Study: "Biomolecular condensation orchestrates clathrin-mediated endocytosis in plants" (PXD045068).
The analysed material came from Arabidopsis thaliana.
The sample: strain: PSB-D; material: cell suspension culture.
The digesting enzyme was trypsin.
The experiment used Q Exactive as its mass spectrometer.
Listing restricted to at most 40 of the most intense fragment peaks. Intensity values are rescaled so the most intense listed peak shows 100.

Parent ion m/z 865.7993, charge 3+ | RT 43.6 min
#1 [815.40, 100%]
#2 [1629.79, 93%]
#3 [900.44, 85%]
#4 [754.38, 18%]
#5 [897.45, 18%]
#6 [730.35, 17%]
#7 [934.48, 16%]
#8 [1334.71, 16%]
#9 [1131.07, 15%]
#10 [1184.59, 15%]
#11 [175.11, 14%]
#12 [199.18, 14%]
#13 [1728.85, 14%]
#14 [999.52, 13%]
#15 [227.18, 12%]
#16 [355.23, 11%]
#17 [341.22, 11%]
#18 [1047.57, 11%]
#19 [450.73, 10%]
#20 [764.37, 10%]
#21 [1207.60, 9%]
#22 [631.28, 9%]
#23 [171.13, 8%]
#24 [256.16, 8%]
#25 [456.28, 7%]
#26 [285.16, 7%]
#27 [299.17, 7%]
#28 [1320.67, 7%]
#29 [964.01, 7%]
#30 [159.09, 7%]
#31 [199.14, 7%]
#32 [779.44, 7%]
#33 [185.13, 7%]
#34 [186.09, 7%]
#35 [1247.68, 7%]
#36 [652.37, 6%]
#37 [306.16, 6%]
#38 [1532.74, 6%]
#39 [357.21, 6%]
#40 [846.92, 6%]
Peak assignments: y7 = 900.44 | y7(2+) = 450.73 | y8 +V = 999.52 | y10 +GQ = 1184.59 | y14 = 1532.74 | y15 +P = 1629.79 | y15(2+) = 815.40 | y16 +V = 1728.85 | y18(2+) +VV = 964.01 | b2 +LL = 227.18 | b3 +N = 341.22 | b7-NH3 = 652.37 | b14-NH3 = 1247.68 | a2 = 199.18 | internal-NA = 186.09 | internal-VV = 199.14 | internal-GVV = 256.16 | internal-LNA = 299.17 | internal-GVVV = 355.23 | internal-TGVV = 357.21 | imm(W) = 159.09
Rank 1: LLNATGVVVVPGSGFGQVPGTWHFR (confidence 90%)
Modified residues: none
Molecular formula: C121H183N33O31
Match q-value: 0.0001
Further peaks fit a co-eluting peptide: AVNISSLLGISTDTVNK, 2+, precursor 866.48. Ions: b3 = 285.16 | y7 = 764.37 | y9 = 934.48 | y10 = 1047.57 | y13 = 1334.71